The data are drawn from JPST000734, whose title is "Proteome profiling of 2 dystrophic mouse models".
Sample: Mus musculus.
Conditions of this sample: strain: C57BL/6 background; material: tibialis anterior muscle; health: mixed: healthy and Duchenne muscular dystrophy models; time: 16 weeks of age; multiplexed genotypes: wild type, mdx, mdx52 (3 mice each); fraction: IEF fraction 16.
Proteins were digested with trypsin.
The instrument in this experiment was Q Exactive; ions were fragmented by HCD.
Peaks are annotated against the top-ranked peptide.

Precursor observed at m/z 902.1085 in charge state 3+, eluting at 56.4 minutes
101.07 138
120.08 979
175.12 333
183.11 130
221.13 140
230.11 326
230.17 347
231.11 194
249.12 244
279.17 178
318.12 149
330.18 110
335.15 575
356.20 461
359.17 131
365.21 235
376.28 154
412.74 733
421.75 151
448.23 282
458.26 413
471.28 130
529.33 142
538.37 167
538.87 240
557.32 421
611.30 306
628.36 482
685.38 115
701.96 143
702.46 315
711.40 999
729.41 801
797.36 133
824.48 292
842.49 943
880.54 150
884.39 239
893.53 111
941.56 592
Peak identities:
* 711.40 = b5-H2O
* 120.08 = Imm-F
* 842.49 = b6
* 729.41 = b5
* 941.56 = b7
* 335.15 = y2
* 628.36 = b4
* 557.32 = b3
* 458.26 = b2
* 230.17 = cleaved tag
* 175.12 = y1
* 230.11 = TQ internal
* 611.30 = y4
* 824.48 = b6-H2O
* 448.23 = y3
* 249.12 = FT internal
* 884.39 = y7
* 231.11 = FT-H2O internal
* 318.12 = y2-NH3
* 529.33 = a3
* 221.13 = FT-CO internal
* 101.07 = Imm-Q
* 797.36 = y6
Peptide call: (tmt)-NNVATLVFTQVDSSDSGEYIC(cam)R
Probability correct: 99%
Modifications: a TMT 6/10/11-plex tag on the N-terminus and carbamidomethylation on C21
Calculated monoisotopic mass: 2703.3013 Da
Error: +0.9 ppm
Intensity explained: 72%
Taxon: Mus musculus
Measured neutral mass: 2703.304 Da